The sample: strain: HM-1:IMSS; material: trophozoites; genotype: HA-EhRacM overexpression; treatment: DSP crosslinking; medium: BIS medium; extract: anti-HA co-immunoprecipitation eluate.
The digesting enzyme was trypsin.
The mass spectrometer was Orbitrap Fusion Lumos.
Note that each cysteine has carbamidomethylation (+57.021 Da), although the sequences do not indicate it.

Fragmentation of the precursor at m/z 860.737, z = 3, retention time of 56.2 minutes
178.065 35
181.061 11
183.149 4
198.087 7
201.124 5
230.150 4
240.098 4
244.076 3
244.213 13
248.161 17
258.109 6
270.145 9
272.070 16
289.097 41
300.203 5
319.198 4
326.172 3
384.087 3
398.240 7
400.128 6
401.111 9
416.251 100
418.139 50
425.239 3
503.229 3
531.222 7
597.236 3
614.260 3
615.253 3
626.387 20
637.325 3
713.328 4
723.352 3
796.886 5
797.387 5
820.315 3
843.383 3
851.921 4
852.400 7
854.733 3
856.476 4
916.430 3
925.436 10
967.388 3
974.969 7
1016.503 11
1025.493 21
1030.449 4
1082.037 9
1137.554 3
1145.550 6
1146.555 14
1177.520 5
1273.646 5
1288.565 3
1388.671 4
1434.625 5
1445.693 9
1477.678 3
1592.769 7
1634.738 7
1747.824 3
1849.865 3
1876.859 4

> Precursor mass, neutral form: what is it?
2579.189 Da, the result of (m/z minus 1.00728) times 3.

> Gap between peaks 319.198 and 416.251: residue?
Spacing 97.053 -> proline (P), residue mass 97.053.

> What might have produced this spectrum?
1. CQEITVEQFGDKECTEPIPATK (0.99)

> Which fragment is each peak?
internal-TV (201.124) | y2-H2O+ (230.150) | internal-QE-H2O (240.098) | y2+ (248.161) | internal-QE (258.109) | internal-PAT (270.145) | b2-NH3+ (272.070) | b2+ (289.097) | y3+ (319.198) | y4-H2O+ (398.240) | b3-H2O+ (400.128) | b3-NH3+ (401.111) | y4+ (416.251) | b3+ (418.139) | a4+ (503.229) | b4+ (531.222) | b5-H2O+ (614.260) | y6+ (626.387) | y11++ (637.325) | b6-H2O+ (713.328) | y13++ (723.352) | y14++ (796.886) | y14++ M+1 (797.387) | y15-NH3++ (852.400) | prec-H2O+++ (854.733) | y8+ (856.476) | y16-H2O++ (916.430) | y16++ (925.436) | y17++ (974.969) | y9+ (1016.503) | y18++ (1025.493) | y19++ (1082.037) | y20-H2O++ (1137.554) | y10+ (1145.550) | y20++ (1146.555) | y11+ (1273.646) | y12+ (1388.671) | y13+ (1445.693) | y14+ (1592.769) | y16+ (1849.865)

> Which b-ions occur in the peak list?
b2, b3 and b4.

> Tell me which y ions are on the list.
y2, y3, y4, y6, y8, y9, y10, y11, y12, y13, y14, y16, y17, y18, y19 and y20.

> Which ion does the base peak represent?
The peak at m/z 416.251 belongs to y4+, i.e. the last 4 residues (PATK), charge 1+.

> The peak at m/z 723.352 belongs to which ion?
That peak, m/z 723.352, is y13++: the last 13 residues (GDKECTEPIPATK), charge 2+.